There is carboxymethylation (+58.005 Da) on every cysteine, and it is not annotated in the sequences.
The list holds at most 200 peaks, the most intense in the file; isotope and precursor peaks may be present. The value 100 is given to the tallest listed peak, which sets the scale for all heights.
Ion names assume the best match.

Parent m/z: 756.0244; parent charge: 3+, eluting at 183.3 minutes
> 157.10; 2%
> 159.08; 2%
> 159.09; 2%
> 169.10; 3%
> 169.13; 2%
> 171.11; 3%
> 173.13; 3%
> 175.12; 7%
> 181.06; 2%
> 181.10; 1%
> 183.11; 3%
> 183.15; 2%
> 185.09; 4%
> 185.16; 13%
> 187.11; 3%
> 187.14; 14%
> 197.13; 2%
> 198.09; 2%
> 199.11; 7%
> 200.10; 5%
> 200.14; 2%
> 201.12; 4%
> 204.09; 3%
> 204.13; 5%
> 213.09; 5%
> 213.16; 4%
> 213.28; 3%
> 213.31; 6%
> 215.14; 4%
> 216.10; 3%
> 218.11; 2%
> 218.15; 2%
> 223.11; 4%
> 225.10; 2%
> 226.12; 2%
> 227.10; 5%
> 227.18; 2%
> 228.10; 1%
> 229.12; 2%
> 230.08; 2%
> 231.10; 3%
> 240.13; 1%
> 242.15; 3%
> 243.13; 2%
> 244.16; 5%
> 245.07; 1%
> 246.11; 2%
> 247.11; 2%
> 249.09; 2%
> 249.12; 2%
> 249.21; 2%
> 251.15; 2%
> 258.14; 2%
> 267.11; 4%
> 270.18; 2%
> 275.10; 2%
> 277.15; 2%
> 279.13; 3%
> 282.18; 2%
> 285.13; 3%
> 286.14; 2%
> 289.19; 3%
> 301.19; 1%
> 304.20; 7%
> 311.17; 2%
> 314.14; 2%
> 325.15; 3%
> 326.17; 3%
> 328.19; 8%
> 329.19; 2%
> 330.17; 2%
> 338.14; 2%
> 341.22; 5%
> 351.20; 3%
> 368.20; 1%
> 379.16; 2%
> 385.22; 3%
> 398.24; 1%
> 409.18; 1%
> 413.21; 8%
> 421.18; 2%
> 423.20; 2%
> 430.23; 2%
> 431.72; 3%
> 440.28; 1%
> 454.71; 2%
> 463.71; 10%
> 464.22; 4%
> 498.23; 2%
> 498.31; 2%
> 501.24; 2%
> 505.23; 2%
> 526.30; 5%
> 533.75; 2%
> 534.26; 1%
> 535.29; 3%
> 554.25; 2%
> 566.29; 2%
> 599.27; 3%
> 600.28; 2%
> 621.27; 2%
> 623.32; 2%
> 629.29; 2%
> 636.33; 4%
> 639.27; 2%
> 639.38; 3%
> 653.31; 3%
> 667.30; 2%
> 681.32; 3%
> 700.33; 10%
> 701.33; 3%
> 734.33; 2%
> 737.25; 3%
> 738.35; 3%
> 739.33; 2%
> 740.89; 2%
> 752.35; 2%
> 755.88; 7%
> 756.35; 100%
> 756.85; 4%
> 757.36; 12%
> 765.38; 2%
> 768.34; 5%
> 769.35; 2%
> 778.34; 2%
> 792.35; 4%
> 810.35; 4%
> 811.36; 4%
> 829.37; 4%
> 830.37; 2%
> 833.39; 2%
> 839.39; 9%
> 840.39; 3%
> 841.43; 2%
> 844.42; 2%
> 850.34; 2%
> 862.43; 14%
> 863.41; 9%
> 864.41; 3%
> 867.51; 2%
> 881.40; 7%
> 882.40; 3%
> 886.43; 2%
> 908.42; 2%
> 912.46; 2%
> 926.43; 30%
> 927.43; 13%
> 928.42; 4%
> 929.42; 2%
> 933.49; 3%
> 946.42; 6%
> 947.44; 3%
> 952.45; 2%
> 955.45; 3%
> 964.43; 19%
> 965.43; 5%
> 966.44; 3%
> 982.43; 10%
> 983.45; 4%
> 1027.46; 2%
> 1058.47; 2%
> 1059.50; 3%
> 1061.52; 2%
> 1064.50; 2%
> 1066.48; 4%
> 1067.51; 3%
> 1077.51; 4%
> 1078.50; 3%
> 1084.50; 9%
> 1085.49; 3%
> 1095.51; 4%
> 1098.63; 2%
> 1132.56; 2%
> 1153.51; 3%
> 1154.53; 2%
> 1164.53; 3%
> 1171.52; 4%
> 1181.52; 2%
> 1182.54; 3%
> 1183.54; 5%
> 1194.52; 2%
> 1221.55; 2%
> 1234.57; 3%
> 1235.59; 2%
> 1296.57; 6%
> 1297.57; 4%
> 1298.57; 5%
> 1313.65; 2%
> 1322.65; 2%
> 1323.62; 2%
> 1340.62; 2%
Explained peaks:
926.43  y8
964.43  b9-H2O
927.43  y8 iso1
700.33  y6
463.71  y8^2
982.43  b9
1084.50  y10
881.40  b8
204.13  y2
965.43  b9-H2O iso1
213.09  b2-H2O
810.35  b7
792.35  b7-H2O
1077.51  b10-H2O
464.22  y8^2 iso1
1066.48  y10-H2O
1171.52  y11
829.37  y7
983.45  b9 iso1
1095.51  b10
636.33  y6-CH4SO
811.36  b7 iso1
187.11  y2-NH3
1164.53  b11-H2O
351.20  y3
326.17  b3-H2O
599.27  y5
1153.51  y11-H2O
882.40  b8 iso1
1182.54  b11
231.10  b2
1085.49  y10 iso1
681.32  b6
535.29  y5-CH4SO
765.38  y7-CH4SO
246.11  internal SGT
1154.53  y11-H2O iso1
908.42  y8-H2O
533.75  y10-H2O^2
1221.55  b12-H2O
830.37  y7 iso1
1340.62  b13
505.23  y9-H2O^2
454.71  y8-H2O^2
498.23  y4
338.14  internal EAH
258.14  internal ISG
1027.46  y9
228.10  internal SGT-H2O
240.13  internal ISG-H2O
Interpretation: ETLEAHEATISGTPETTM(ox)FGK (very strong, 99%)
PTMs: oxidation on M18
Formula: C96H152N24O37S
Precursor error: +1.9 ppm
Explained intensity: 30%
Cleavages seen: 15 of 20
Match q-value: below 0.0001
Taxon: Callithrix jacchus
Stretches of unproven order: E1-T2, L3-H6, G20-K21

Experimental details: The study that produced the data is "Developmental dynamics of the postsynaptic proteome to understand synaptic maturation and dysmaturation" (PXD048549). The study covers Callithrix jacchus and Mus musculus. Conditions of this sample: health: normal; time: adult; extract: postsynaptic density fraction. The sample was digested using trypsin. Measured on Q Exactive HF-X (HCD).